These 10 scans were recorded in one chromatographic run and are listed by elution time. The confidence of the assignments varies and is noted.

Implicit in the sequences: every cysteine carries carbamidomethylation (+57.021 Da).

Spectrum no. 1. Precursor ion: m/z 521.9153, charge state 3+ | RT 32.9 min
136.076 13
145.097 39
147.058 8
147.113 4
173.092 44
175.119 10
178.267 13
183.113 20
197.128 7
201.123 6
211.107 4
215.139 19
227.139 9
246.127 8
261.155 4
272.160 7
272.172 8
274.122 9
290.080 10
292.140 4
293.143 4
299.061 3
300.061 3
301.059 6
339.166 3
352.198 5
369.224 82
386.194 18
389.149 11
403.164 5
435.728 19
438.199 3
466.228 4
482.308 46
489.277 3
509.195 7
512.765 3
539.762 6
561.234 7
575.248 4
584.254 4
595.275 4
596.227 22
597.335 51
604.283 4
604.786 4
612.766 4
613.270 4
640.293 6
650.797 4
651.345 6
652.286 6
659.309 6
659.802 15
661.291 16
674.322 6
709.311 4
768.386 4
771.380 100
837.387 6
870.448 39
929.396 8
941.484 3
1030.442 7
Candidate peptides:
- EVQEFYKDTYNK - 90%
Identified fragments:
136.076 13 Imm-Y
145.097 39 n/a
147.058 8 n/a
147.113 4 y1
173.092 44 n/a
175.119 10 n/a
178.267 13 n/a
183.113 20 n/a
197.128 7 n/a
201.123 6 a2
211.107 4 b2-18
215.139 19 n/a
227.139 9 n/a
246.127 8 n/a
261.155 4 y2
272.160 7 n/a
272.172 8 n/a
274.122 9 n/a
290.080 10 n/a
292.140 4 n/a
293.143 4 n/a
299.061 3 n/a
300.061 3 n/a
301.059 6 n/a
339.166 3 b3-18
352.198 5 n/a
369.224 82 n/a
386.194 18 n/a
389.149 11 n/a
403.164 5 n/a
435.728 19 n/a
438.199 3 n/a
466.228 4 y7^2
482.308 46 n/a
489.277 3 n/a
509.195 7 n/a
512.765 3 n/a
539.762 6 y8^2
561.234 7 n/a
575.248 4 n/a
584.254 4 n/a
595.275 4 y9-18^2
596.227 22 n/a
597.335 51 n/a
604.283 4 y9^2
604.786 4 y9^2+i
612.766 4 n/a
613.270 4 n/a
640.293 6 y5
650.797 4 n/a
651.345 6 n/a
652.286 6 b10^2
659.309 6 y10-18^2
659.802 15 y10-17^2
661.291 16 n/a
674.322 6 n/a
709.311 4 b11^2
768.386 4 y6
771.380 100 n/a
837.387 6 n/a
870.448 39 n/a
929.396 8 n/a
941.484 3 n/a
1030.442 7 n/a

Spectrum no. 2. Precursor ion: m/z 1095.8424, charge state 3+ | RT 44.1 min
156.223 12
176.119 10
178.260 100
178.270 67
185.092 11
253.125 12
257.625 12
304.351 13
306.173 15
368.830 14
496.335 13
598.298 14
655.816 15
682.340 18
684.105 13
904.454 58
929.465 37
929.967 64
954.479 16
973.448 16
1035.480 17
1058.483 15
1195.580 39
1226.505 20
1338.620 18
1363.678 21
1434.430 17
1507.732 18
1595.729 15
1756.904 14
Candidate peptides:
- (ac)-AAPSPSGGGGSGGGSGSGTPGPVGSPAPGHPAVSSMQGK - 60%
Identified fragments:
156.223 12 n/a
176.119 10 n/a
178.260 100 n/a
178.270 67 n/a
185.092 11 b2
253.125 12 n/a
257.625 12 n/a
304.351 13 n/a
306.173 15 n/a
368.830 14 n/a
496.335 13 n/a
598.298 14 y12^2
655.816 15 n/a
682.340 18 y14^2
684.105 13 n/a
904.454 58 y9
929.465 37 y20^2
929.967 64 y20^2+i
954.479 16 n/a
973.448 16 n/a
1035.480 17 n/a
1058.483 15 n/a
1195.580 39 y12
1226.505 20 n/a
1338.620 18 y32^2
1363.678 21 y14
1434.430 17 n/a
1507.732 18 y16
1595.729 15 n/a
1756.904 14 n/a

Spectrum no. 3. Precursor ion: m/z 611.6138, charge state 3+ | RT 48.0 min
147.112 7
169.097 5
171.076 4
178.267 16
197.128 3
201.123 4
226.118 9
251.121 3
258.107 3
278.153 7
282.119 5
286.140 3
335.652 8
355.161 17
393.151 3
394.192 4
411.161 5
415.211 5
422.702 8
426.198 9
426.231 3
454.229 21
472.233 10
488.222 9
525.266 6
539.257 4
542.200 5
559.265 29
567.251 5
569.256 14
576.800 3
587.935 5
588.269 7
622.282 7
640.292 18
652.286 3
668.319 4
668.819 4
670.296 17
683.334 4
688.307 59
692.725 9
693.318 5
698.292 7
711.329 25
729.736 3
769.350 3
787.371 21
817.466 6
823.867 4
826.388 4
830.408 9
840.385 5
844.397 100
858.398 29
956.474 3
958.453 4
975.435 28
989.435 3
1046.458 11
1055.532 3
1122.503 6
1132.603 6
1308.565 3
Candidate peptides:
- APQEVDAFMGVESGHMK - 98%
Identified fragments:
147.112 7 y1
169.097 5 b2
171.076 4 n/a
178.267 16 n/a
197.128 3 n/a
201.123 4 n/a
226.118 9 PQ internal
251.121 3 n/a
258.107 3 QE internal
278.153 7 y2
282.119 5 SGH internal
286.140 3 VDA internal
335.652 8 y6-18^2
355.161 17 PQE internal
393.151 3 n/a
394.192 4 y7^2
411.161 5 ESGH internal
415.211 5 y3
422.702 8 y8^2
426.198 9 b4
426.231 3 n/a
454.229 21 PQEV internal
472.233 10 y4
488.222 9 y9^2
525.266 6 b5
539.257 4 n/a
542.200 5 n/a
559.265 29 y5
567.251 5 n/a
569.256 14 PQEVD internal
576.800 3 n/a
587.935 5 y16^3
588.269 7 y11-18^2
622.282 7 b6-18
640.292 18 b6
652.286 3 n/a
668.319 4 n/a
668.819 4 n/a
670.296 17 y6-18
683.334 4 a7
688.307 59 y6
692.725 9 n/a
693.318 5 b7-18
698.292 7 n/a
711.329 25 b7
729.736 3 n/a
769.350 3 n/a
787.371 21 y7
817.466 6 n/a
823.867 4 y15-18^2
826.388 4 y8-18
830.408 9 a8
840.385 5 b8-18
844.397 100 y8
858.398 29 b8
956.474 3 n/a
958.453 4 n/a
975.435 28 y9
989.435 3 b9
1046.458 11 b10
1055.532 3 n/a
1122.503 6 y10
1132.603 6 n/a
1308.565 3 y12

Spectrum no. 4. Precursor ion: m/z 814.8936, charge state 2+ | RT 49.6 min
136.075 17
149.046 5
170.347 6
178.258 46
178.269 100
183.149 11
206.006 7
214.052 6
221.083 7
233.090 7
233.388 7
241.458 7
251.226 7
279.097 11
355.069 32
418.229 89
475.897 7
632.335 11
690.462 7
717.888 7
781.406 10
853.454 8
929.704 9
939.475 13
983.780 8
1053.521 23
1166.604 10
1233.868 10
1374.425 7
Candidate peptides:
- YDSPINSASYIPSSK - 99%
Identified fragments:
136.075 17 Imm-Y
149.046 5 n/a
170.347 6 n/a
178.258 46 n/a
178.269 100 n/a
183.149 11 n/a
206.006 7 n/a
214.052 6 n/a
221.083 7 n/a
233.090 7 n/a
233.388 7 n/a
241.458 7 n/a
251.226 7 n/a
279.097 11 b2
355.069 32 n/a
418.229 89 y4
475.897 7 n/a
632.335 11 y12^2
690.462 7 n/a
717.888 7 n/a
781.406 10 y7
853.454 8 n/a
929.704 9 n/a
939.475 13 y9
983.780 8 n/a
1053.521 23 y10
1166.604 10 y11
1233.868 10 n/a
1374.425 7 n/a

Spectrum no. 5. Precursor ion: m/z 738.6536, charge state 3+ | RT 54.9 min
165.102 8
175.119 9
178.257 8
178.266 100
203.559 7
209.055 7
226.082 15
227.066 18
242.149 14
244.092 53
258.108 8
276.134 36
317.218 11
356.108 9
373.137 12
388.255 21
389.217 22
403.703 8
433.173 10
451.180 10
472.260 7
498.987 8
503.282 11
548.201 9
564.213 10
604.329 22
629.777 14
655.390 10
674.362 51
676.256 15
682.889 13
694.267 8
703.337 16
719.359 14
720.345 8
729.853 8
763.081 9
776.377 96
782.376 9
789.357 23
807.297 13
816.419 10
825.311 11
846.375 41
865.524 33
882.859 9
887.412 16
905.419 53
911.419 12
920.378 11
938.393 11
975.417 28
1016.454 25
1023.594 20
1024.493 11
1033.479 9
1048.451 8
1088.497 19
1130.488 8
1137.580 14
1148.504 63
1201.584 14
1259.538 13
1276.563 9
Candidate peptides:
- DQEGYTMLQDQEGDTDAGLK - 99%
Identified fragments:
165.102 8 n/a
175.119 9 n/a
178.257 8 n/a
178.266 100 n/a
203.559 7 n/a
209.055 7 n/a
226.082 15 b2-18
227.066 18 b2-17
242.149 14 LQ internal
244.092 53 b2
258.108 8 QE internal
276.134 36 n/a
317.218 11 y3
356.108 9 b3-17
373.137 12 b3
388.255 21 y4
389.217 22 n/a
403.703 8 n/a
433.173 10 n/a
451.180 10 EGYT internal
472.260 7 n/a
498.987 8 n/a
503.282 11 y5
548.201 9 n/a
564.213 10 n/a
604.329 22 y6
629.777 14 y12-18^2
655.390 10 n/a
674.362 51 n/a
676.256 15 b6-18
682.889 13 n/a
694.267 8 b6
703.337 16 n/a
719.359 14 y7
720.345 8 n/a
729.853 8 n/a
763.081 9 n/a
776.377 96 y8
782.376 9 n/a
789.357 23 n/a
807.297 13 b7-18
816.419 10 n/a
825.311 11 b7
846.375 41 n/a
865.524 33 n/a
882.859 9 n/a
887.412 16 y9-18
905.419 53 y9
911.419 12 n/a
920.378 11 b8-18
938.393 11 b8
975.417 28 n/a
1016.454 25 y10-17
1023.594 20 n/a
1024.493 11 n/a
1033.479 9 y10
1048.451 8 n/a
1088.497 19 n/a
1130.488 8 y11-18
1137.580 14 n/a
1148.504 63 y11
1201.584 14 n/a
1259.538 13 y12-17
1276.563 9 y12

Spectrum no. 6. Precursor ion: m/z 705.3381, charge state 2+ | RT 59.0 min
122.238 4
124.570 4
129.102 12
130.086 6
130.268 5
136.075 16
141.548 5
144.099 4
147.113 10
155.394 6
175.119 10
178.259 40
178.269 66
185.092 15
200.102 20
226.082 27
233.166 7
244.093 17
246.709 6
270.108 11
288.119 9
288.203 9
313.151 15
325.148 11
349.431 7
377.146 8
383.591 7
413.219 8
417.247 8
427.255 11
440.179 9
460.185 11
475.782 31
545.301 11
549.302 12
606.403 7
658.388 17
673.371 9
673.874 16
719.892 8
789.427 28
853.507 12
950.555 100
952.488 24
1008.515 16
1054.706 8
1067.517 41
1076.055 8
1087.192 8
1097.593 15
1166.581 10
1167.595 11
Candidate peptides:
- ENVDYMIQELR - 99%
Identified fragments:
122.238 4 n/a
124.570 4 n/a
129.102 12 n/a
130.086 6 n/a
130.268 5 n/a
136.075 16 Imm-Y
141.548 5 n/a
144.099 4 n/a
147.113 10 n/a
155.394 6 n/a
175.119 10 y1
178.259 40 n/a
178.269 66 n/a
185.092 15 n/a
200.102 20 n/a
226.082 27 b2-18
233.166 7 n/a
244.093 17 b2
246.709 6 n/a
270.108 11 n/a
288.119 9 n/a
288.203 9 y2
313.151 15 n/a
325.148 11 b3-18
349.431 7 n/a
377.146 8 n/a
383.591 7 n/a
413.219 8 n/a
417.247 8 y3
427.255 11 n/a
440.179 9 b4-18
460.185 11 n/a
475.782 31 n/a
545.301 11 y4
549.302 12 n/a
606.403 7 n/a
658.388 17 y5
673.371 9 n/a
673.874 16 n/a
719.892 8 n/a
789.427 28 y6
853.507 12 n/a
950.555 100 n/a
952.488 24 y7
1008.515 16 n/a
1054.706 8 n/a
1067.517 41 y8
1076.055 8 n/a
1087.192 8 n/a
1097.593 15 n/a
1166.581 10 y9
1167.595 11 y9+i

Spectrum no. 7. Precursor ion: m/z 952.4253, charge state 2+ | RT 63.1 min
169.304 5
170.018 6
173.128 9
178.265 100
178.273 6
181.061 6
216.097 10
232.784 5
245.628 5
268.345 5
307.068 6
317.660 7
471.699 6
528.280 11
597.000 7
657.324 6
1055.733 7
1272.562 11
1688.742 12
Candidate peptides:
- SQTDSLEDEEIEAFYK - 90%
Identified fragments:
169.304 5 n/a
170.018 6 n/a
173.128 9 n/a
178.265 100 n/a
178.273 6 n/a
181.061 6 n/a
216.097 10 b2
232.784 5 n/a
245.628 5 n/a
268.345 5 n/a
307.068 6 n/a
317.660 7 n/a
471.699 6 n/a
528.280 11 y4
597.000 7 n/a
657.324 6 y5
1055.733 7 n/a
1272.562 11 y10
1688.742 12 y14

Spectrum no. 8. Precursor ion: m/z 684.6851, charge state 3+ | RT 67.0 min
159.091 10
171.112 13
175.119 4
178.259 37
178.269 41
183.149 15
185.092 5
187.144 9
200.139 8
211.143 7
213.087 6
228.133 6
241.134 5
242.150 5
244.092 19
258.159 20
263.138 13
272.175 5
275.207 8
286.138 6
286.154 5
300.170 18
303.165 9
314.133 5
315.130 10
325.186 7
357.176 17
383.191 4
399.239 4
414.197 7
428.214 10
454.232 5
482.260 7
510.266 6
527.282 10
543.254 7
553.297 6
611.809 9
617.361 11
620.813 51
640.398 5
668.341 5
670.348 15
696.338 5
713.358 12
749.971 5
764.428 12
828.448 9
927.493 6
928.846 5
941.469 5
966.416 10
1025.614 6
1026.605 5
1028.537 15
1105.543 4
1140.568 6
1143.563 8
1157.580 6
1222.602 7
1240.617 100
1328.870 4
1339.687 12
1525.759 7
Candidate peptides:
- VADQLWVPDTYFLNDKK - 99%
Identified fragments:
159.091 10 Imm-W
171.112 13 b2
175.119 4 n/a
178.259 37 n/a
178.269 41 n/a
183.149 15 n/a
185.092 5 PD-28 internal
187.144 9 n/a
200.139 8 LN-28 internal
211.143 7 n/a
213.087 6 PD internal
228.133 6 LN internal
241.134 5 n/a
242.150 5 QL internal
244.092 19 DQ internal
258.159 20 WV-28 internal
263.138 13 n/a
272.175 5 LW-28 internal
275.207 8 y2
286.138 6 b3
286.154 5 WV internal
300.170 18 LW internal
303.165 9 n/a
314.133 5 PDT internal
315.130 10 ADQ internal
325.186 7 n/a
357.176 17 DQL internal
383.191 4 n/a
399.239 4 LWV internal
414.197 7 b4
428.214 10 ADQL internal
454.232 5 n/a
482.260 7 n/a
510.266 6 n/a
527.282 10 b5
543.254 7 DQLW internal
553.297 6 n/a
611.809 9 y10-18^2
617.361 11 y5
620.813 51 y10^2
640.398 5 n/a
668.341 5 n/a
670.348 15 y11^2
696.338 5 b6-17
713.358 12 b6
749.971 5 n/a
764.428 12 y6
828.448 9 n/a
927.493 6 y7
928.846 5 n/a
941.469 5 y15^2
966.416 10 n/a
1025.614 6 n/a
1026.605 5 n/a
1028.537 15 y8
1105.543 4 n/a
1140.568 6 n/a
1143.563 8 y9
1157.580 6 n/a
1222.602 7 y10-18
1240.617 100 y10
1328.870 4 n/a
1339.687 12 y11
1525.759 7 y12

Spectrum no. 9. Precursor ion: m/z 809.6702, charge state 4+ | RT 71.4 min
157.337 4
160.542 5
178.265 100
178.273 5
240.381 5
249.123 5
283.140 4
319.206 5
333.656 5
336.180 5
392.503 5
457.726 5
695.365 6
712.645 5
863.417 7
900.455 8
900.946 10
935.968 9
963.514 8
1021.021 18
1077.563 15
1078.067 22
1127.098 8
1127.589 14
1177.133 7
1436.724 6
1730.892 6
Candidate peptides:
- GIQTSDPNAVVIGLAPEHFHYQILNQAFR - 60%
Identified fragments:
157.337 4 n/a
160.542 5 n/a
178.265 100 n/a
178.273 5 n/a
240.381 5 n/a
249.123 5 n/a
283.140 4 PNA internal
319.206 5 n/a
333.656 5 n/a
336.180 5 n/a
392.503 5 n/a
457.726 5 n/a
695.365 6 n/a
712.645 5 n/a
863.417 7 n/a
900.455 8 n/a
900.946 10 n/a
935.968 9 y15^2
963.514 8 n/a
1021.021 18 y17^2
1077.563 15 y18^2
1078.067 22 y18^2+i
1127.098 8 y19^2
1127.589 14 n/a
1177.133 7 n/a
1436.724 6 n/a
1730.892 6 n/a

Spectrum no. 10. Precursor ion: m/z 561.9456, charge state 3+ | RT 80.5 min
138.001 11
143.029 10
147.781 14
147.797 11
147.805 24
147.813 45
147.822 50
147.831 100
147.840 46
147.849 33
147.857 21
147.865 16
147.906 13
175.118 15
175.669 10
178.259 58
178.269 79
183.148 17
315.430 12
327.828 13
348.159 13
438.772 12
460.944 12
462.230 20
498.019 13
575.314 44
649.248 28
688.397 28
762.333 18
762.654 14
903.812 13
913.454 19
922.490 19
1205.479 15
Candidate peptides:
- LM(ox)DGSEIFSLLESAR - 90%
Identified fragments:
138.001 11 n/a
143.029 10 n/a
147.781 14 n/a
147.797 11 n/a
147.805 24 n/a
147.813 45 n/a
147.822 50 n/a
147.831 100 n/a
147.840 46 n/a
147.849 33 n/a
147.857 21 n/a
147.865 16 n/a
147.906 13 n/a
175.118 15 y1
175.669 10 n/a
178.259 58 n/a
178.269 79 n/a
183.148 17 n/a
315.430 12 n/a
327.828 13 n/a
348.159 13 a3
438.772 12 n/a
460.944 12 n/a
462.230 20 y4
498.019 13 n/a
575.314 44 y5
649.248 28 b6
688.397 28 y6
762.333 18 b7
762.654 14 n/a
903.812 13 n/a
913.454 19 n/a
922.490 19 y8
1205.479 15 n/a

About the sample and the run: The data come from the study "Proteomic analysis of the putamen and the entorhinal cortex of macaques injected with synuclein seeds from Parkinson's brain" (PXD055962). Experimental condition: organism: Papio (baboon). Protease: trypsin. These are HCD spectra acquired on Orbitrap Fusion Lumos.